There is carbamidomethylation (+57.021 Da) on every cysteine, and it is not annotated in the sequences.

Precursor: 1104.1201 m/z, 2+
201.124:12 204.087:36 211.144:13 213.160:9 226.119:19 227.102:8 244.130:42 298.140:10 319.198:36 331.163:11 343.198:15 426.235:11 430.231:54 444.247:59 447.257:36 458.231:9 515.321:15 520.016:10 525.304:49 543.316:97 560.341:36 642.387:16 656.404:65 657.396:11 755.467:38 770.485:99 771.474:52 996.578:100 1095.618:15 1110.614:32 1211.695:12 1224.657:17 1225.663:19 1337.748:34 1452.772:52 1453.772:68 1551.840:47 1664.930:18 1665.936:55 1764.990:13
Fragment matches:
  319.198 y3
  447.257 y4
  560.341 y5
  770.485 y7
  996.578 y9
  1110.614 y10
  1224.657 y11
  1337.748 y12
  1452.772 y13
  1551.840 y14
  1664.930 y15
  201.124 b2
  444.247 b4
  543.316 b5
  656.404 b6
  755.467 b7
  430.231 y4-NH3
  298.140 b3-H2O
  426.235 b4-H2O
  525.304 b5-H2O
  515.321 a5
  1095.618 precursor-NH3^2
  211.144 internal-PL
  213.160 internal-VL
  227.102 internal-PE
  244.130 internal-DK
  331.163 internal-SDK
  343.198 internal-DKV
  1225.663 y11 M+1
  1453.772 y13 M+1
Best candidate: ISDKVLVDINNPEPLIQTAK
Reliability: high, 99%
Close rivals: none in contention
Formula: C98H167N25O32; Theoretical neutral mass: 2206.2209 Da; Error: +2.2 ppm; Cleavages seen: 13 of 19; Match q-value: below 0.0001; From protein: T-complex protein 1 subunit epsilon (Cct5, P80316); Taxon: Mus musculus; Observed mass: 2206.226 Da; Stretches of unproven order: I1-S2, D3-K4, P12-E13, P14-L15, T18-K20

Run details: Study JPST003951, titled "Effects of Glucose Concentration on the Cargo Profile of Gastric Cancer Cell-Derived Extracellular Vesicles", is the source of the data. Species sampled: Mus musculus. Conditions of this sample: strain: GAN-KP gastric cancer cells; material: extracellular vesicles from conditioned medium. Enzyme: trypsin. The instrument used was Q Exactive.